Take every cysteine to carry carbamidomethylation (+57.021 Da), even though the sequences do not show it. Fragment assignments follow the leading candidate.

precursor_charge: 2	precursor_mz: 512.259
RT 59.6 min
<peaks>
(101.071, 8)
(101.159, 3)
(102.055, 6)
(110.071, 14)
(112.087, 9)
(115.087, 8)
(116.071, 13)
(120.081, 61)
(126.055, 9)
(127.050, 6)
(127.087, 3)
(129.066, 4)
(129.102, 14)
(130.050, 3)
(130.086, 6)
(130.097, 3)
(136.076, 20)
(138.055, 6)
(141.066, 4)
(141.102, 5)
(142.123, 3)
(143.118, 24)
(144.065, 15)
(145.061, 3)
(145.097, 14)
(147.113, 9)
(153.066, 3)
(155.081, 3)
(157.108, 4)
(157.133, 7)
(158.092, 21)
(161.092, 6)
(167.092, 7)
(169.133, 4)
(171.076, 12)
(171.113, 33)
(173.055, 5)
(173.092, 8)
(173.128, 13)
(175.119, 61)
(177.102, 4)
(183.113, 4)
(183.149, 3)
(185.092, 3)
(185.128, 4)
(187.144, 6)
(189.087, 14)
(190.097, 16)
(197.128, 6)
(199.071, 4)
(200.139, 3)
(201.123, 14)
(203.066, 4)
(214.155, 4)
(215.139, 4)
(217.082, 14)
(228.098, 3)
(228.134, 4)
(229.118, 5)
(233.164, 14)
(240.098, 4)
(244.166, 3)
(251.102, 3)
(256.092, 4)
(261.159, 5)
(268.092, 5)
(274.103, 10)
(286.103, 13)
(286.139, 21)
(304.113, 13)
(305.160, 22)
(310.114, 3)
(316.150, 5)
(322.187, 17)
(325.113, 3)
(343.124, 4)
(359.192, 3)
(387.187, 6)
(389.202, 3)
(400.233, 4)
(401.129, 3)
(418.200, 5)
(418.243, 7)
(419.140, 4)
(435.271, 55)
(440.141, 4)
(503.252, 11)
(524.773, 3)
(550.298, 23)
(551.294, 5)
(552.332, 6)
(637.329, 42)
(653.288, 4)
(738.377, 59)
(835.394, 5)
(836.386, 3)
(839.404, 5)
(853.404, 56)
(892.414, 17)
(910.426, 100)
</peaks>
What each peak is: 910.426 -> y(8), 175.119 -> y(1), 120.081 -> immonium F, 738.377 -> y(6), 853.404 -> y(7), 435.271 -> y(3), 637.329 -> y(5), 171.113 -> b(2), 143.118 -> a(2), 550.298 -> y(4), 305.160 -> y(2)-NH3, 286.139 -> b(3), 158.092 -> y(1)-NH3, 322.187 -> y(2), 892.414 -> y(8)-H2O, 189.087 -> int(TS), 233.164 -> int(LF-CO), 201.123 -> int(DL-CO), 217.082 -> int(DT), 304.113 -> int(DTS), 286.103 -> int(DTS-H2O), 171.076 -> int(TS-H2O), 503.252 -> p-H2O++, 274.103 -> int(GDT), 112.087 -> immonium R-NH3, 418.243 -> y(3)-NH3, 387.187 -> b(4), 161.092 -> int(TS-CO), 261.159 -> int(LF), 835.394 -> y(7)-H2O, 173.055 -> int(GD), 229.118 -> int(DL), 316.150 -> int(SDL), 418.200 -> y(7)-H2O++, 199.071 -> int(DT-H2O), 203.066 -> int(SD), 256.092 -> int(GDT-H2O), 419.140 -> int(DTSD), 157.108 -> y(1)-H2O, 359.192 -> a(4), 145.061 -> int(GD-CO)
Interpretation: LGDTSDLFR (prob. 99%)
Calculated mass: 1022.5033 Da | Bond coverage: 8 of 8 | Measured neutral mass: 1022.503 Da | Residues whose order the peaks leave open: none

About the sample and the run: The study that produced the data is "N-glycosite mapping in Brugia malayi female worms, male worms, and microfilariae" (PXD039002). The sample comes from Brugia malayi. The study maps N-linked glycosylation sites across the proteome of the filarial parasite Brugia malayi at three host stages: adult female worms, adult male worms and microfilariae. Tryptic peptides were deglycosylated with PNGase F in 18O water, either without enrichment (total) or after Fbs1-GYR enrichment of N-glycopeptides. Each stage sample was a pooled lysate analysed in technical triplicate. Sample details: material: microfilariae; time: microfilariae; treatment: PNGase F deglycosylation in 18O water; extract: total tryptic peptides (no enrichment). Protease: trypsin. Fragmentation by HCD; spectra measured on Q Exactive.